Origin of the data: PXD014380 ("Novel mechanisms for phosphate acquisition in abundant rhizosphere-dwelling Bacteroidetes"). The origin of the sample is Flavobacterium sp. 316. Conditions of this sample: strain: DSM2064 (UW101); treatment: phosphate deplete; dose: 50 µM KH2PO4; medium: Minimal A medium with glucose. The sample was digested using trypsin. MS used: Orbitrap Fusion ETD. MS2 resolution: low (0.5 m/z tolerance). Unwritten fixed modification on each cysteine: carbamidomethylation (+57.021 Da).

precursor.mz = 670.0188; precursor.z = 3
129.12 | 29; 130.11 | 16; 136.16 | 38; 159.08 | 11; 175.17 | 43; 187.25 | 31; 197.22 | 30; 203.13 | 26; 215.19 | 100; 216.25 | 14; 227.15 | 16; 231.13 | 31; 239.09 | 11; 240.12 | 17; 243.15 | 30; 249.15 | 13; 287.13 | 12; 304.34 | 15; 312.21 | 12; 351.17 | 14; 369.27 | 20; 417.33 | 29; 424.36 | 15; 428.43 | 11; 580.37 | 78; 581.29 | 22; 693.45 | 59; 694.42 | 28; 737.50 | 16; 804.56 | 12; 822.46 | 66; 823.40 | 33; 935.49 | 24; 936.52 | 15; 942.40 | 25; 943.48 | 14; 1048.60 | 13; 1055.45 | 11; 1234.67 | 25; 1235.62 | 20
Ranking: {"ELSGMQKGELLELYIER": "confident"}
Modified residues: none | Formula: C88H146N22O29S | Calculated monoisotopic mass: 2007.0347 Da | Precursor mass error: -0.1 ppm | Intensity explained: 66% | Bond coverage: 10 of 16 | Precursor neutral mass: 2007.035 Da | Order not shown by the fragments: E1-L2, S3-K7, G8-E9
Assigned peaks: 136.16 (Imm-Y), 175.17 (y_1), 215.19 (a_2), 243.15 (b_2), 287.13 (y_2-NH3), 304.34 (y_2), 312.21 (b_3-H2O), 369.27 (b_4-H2O), 417.33 (y_3), 580.37 (y_4), 581.29 (y_4 M+1), 693.45 (y_5), 694.42 (y_5 M+1), 804.56 (y_6-H2O), 822.46 (y_6), 823.40 (y_6 M+1), 935.49 (y_7), 936.52 (y_7 M+1), 1048.60 (y_8), 1234.67 (y_10), 1235.62 (y_10 M+1)